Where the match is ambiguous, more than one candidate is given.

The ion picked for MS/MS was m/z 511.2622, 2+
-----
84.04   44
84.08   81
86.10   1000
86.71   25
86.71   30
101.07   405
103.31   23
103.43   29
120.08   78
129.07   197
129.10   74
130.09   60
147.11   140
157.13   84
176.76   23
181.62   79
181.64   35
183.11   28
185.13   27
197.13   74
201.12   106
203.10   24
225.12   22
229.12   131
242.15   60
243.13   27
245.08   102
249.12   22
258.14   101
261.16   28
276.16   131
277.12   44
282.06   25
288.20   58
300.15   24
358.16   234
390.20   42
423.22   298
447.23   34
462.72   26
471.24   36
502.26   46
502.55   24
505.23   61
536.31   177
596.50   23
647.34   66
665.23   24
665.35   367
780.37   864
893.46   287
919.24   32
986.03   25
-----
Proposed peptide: GALDELFEK
Confidence: 0.99
Mods: none
Formula: C46H72N10O16
Cleavage: one end was not made by the enzyme
Annotation:
84.04 → imm(E-H2O)
84.08 → imm(K-NH3)
86.10 → imm(L/I)
101.07 → a2
120.08 → imm(F)
129.07 → b2
129.10 → y1-H2O
130.09 → y1-NH3
147.11 → y1
157.13 → internal AL-CO
185.13 → internal AL
201.12 → internal LD-CO
225.12 → internal EL-H2O
229.12 → internal LD
242.15 → b3
243.13 → internal EL
245.08 → internal DE
249.12 → internal FE-CO
258.14 → y2-H2O
261.16 → internal LF
276.16 → y2
277.12 → internal FE
300.15 → internal ALD
358.16 → internal LDE
390.20 → internal ELF
423.22 → y3
447.23 → y7^2
471.24 → internal LDEL
502.26 → p-H2O^2
505.23 → internal DELF
536.31 → y4
647.34 → y5-H2O
665.35 → y5
780.37 → y6
893.46 → y7

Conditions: Organism of origin: Arabidopsis thaliana. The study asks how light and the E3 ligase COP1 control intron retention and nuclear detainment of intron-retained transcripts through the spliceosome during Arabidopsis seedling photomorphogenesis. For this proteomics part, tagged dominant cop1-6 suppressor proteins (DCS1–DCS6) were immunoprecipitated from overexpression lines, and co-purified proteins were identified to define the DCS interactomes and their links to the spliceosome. Recorded for this sample: genotype: DCS2 overexpression (YFP tag); treatment: immunoprecipitation bait DCS2 (YFP tag). Peptides were produced with trypsin as the protease. Instrument and fragmentation method: Orbitrap Fusion, HCD.